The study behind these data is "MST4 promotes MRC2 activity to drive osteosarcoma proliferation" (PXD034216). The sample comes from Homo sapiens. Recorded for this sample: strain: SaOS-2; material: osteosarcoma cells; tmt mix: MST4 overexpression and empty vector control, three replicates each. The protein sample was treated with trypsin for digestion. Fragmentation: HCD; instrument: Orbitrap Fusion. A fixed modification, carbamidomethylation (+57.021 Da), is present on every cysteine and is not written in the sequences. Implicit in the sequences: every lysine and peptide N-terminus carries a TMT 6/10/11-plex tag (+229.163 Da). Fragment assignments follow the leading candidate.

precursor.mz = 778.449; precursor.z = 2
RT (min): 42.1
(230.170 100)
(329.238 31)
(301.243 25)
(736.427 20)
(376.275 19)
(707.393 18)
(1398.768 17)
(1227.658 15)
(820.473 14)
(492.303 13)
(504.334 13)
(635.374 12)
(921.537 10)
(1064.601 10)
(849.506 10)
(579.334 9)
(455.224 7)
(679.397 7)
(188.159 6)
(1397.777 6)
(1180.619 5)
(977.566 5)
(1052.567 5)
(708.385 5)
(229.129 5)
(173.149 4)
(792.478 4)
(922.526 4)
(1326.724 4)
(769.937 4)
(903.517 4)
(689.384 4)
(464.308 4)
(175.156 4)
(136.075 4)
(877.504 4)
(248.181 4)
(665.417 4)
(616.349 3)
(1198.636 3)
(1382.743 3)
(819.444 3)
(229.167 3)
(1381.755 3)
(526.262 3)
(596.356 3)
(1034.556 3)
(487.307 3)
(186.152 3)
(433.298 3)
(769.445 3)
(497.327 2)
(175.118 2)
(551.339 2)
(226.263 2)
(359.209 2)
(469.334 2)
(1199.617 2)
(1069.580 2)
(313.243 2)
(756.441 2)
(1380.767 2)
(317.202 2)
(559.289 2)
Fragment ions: 376.275 [y1] | 504.334 [y2] | 635.374 [y3] | 736.427 [y4] | 849.506 [y5] | 977.566 [y6] | 1064.601 [y7] | 1227.658 [y8] | 329.238 [b1] | 492.303 [b2] | 579.334 [b3] | 707.393 [b4] | 820.473 [b5] | 1052.567 [b7] | 1180.619 [b8] | 487.307 [y2-NH3] | 689.384 [b4-H2O] | 903.517 [b6-H2O] | 1034.556 [b7-H2O] | 301.243 [a1] | 464.308 [a2] | 551.339 [a3] | 679.397 [a4] | 792.478 [a5] | 769.445 [precursor-H2O++] | 769.937 [precursor-NH3++] | 136.075 [immonium Y] | 230.170 [tag ion]
Peptide call: VYSQLTMQK, 99%
Mods: only the fixed ones
Calculated monoisotopic mass: 1554.8845 Da
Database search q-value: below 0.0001
Source protein: Epidermal growth factor receptor kinase substrate 8-like protein 2 (EPS8L2, Q9H6S3)
Protein positions: 677-685
Precursor neutral mass: 1554.883 Da